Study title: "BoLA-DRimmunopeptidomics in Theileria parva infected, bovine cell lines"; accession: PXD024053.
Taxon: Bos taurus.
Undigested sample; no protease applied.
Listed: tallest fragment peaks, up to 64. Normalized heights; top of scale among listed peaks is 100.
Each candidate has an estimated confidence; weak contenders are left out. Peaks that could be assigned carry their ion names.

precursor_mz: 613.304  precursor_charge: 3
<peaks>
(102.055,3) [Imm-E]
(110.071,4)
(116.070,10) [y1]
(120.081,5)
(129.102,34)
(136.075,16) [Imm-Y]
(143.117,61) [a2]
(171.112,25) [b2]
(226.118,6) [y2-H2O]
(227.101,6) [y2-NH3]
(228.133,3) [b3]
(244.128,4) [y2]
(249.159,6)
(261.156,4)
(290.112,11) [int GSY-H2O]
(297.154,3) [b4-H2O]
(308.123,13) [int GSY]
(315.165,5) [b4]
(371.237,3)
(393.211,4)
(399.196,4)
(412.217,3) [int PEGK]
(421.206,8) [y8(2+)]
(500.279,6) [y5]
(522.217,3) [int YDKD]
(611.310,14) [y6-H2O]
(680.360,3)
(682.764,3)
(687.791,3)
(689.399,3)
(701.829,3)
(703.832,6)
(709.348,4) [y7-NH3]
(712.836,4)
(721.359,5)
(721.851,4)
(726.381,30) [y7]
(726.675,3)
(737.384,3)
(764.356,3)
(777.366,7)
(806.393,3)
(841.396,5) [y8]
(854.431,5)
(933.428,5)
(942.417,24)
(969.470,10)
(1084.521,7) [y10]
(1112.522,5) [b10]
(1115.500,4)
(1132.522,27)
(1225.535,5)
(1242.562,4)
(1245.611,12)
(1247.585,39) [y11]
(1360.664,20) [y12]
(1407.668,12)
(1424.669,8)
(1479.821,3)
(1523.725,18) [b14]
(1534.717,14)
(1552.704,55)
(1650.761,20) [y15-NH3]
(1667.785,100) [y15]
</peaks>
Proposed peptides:
1. AVGSYIYDKDPEGKAQP | confident, 99%
Modified residues: none
Formula: C82H124N20O28
Theoretical neutral mass: 1836.8894 Da
Explained intensity: 59%
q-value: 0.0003
Protein match: Cysteine-rich protein 2 (CRIP2, Q0VFX8)
Location: 192-208
Protein's organism: Bos taurus